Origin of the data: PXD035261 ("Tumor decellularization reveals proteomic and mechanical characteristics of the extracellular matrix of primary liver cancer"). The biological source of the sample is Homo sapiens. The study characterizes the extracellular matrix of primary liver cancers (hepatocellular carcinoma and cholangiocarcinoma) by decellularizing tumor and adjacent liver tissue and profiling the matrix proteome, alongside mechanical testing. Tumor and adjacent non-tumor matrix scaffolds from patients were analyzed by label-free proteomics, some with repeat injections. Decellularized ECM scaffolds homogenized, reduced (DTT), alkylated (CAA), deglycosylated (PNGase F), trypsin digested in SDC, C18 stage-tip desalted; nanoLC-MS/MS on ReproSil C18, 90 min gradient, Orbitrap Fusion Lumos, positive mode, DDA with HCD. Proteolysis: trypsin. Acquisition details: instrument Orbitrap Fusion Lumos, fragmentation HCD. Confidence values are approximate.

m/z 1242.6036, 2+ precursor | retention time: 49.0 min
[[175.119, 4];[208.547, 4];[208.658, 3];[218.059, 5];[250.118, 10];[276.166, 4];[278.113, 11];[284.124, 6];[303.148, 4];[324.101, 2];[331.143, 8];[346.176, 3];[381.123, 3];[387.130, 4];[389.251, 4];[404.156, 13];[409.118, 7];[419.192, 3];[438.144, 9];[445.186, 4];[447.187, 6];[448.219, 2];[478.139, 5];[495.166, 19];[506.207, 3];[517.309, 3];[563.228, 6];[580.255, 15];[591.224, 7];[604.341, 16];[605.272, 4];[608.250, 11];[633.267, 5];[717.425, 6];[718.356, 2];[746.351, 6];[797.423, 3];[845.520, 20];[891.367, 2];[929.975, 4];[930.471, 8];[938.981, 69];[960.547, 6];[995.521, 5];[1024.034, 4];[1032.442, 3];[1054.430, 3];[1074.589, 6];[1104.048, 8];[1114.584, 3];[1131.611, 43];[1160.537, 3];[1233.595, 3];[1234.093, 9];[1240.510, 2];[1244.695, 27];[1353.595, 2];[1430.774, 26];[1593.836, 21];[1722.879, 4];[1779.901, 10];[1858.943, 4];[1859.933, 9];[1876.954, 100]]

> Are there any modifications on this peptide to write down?
Yes. To report: carbamidomethylation on C3.

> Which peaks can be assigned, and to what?
ion	m/z
y(1) +R	175.12
y(2) +T	276.17
y(3) +L	389.25
y(4) +Q	517.31
y(5) +S	604.34
y(6) +I	717.43
y(7) +K	845.52
y(8) +D	960.55
y(9) +N	1074.59
y(10) +G	1131.61
y(11) +L	1244.70
y(12) +W	1430.77
y(13) +Y	1593.84
y(13)++	797.42
y(14) +E	1722.88
y(15) +G	1779.90
y(16) +P	1876.95
y(16)++	938.98
y(17)++ +L	995.52
y(18)++ +G	1024.03
y(19)++ +C(cam)	1104.05
b(2) +NY	278.11
b(3) +C(cam)	438.14
b(4) +G	495.17
b(5) +L	608.25
b(8) +PGE	891.37
b(9) +Y	1054.43
b(10) +W	1240.51
b(11) +L	1353.60
y(10)-NH3	1114.58
y(16)-H2O	1858.94
y(16)-NH3	1859.93
y(16)-H2O++	929.98
y(16)-NH3++	930.47
b(4)-NH3	478.14
b(5)-NH3	591.22
a(2)	250.12
a(5)	580.26
parent-H2O++	1233.60
parent-NH3++	1234.09
int(C(cam)G)	218.06
int(PGE)	284.12
int(YC(cam))	324.10
int(C(cam)GL)	331.14
int(YC(cam)G)	381.12
int(PGEY)	447.19
int(PGEYW)	633.27
int(PGEYWL)	746.35

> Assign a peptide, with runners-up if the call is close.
{"NYC(cam)GLPGEYWLGNDKISQLTR": "99%"}